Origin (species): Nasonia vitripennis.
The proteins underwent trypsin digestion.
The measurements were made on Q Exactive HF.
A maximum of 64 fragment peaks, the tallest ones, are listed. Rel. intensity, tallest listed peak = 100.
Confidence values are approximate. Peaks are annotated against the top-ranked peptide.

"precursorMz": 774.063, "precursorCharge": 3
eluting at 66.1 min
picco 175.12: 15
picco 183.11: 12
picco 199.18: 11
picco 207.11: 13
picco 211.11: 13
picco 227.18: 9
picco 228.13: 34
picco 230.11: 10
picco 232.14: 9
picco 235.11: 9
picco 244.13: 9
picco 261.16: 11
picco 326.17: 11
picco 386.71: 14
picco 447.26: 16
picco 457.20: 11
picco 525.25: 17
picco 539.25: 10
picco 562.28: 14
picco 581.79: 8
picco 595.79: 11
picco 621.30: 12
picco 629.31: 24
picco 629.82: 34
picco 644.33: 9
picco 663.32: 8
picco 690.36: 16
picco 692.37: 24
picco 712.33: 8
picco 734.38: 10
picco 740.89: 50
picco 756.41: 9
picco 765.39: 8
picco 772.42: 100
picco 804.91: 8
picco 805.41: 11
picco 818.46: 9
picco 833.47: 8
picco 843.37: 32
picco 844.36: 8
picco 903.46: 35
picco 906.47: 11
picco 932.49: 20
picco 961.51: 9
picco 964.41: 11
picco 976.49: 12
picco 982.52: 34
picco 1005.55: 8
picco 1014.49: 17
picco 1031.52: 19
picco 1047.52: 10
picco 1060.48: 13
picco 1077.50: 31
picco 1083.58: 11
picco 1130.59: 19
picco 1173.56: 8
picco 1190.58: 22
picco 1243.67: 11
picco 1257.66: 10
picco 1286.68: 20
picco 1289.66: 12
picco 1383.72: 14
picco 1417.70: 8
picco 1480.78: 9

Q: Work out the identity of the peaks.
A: 772.42 is y7, 903.46 is y8, 228.13 is b2, 1077.50 is b10, 1190.58 is b11, 932.49 is y17++, 1031.52 is y9, 1130.59 is y10, 1014.49 is y9-NH3, 447.26 is y4, 386.71 is y7++, 562.28 is y5, 1060.48 is b10-NH3, 211.11 is b2-NH3, 621.30 is int PDTHGI, 1289.66 is b12, 595.79 is b11++, 457.20 is b4, 964.41 is b9, 326.17 is int PLD, 261.16 is y2, 1243.67 is y11, 199.18 is int II-CO, 539.25 is b10++, 227.18 is int II, 244.13 is y2-NH3, 1173.56 is b11-NH3, 1417.70 is b13

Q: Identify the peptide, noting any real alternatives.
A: LNNDPDTHGIIVQMPLDSVNK - 0.90
Probable co-eluting peptide: KEQYYMPPPELEKWESIR/3 at m/z 775.05, with 175.12 is y1, 690.36 is y5, 712.33 is b5, 843.37 is b6, 1286.68 is y10, 1480.78 is y12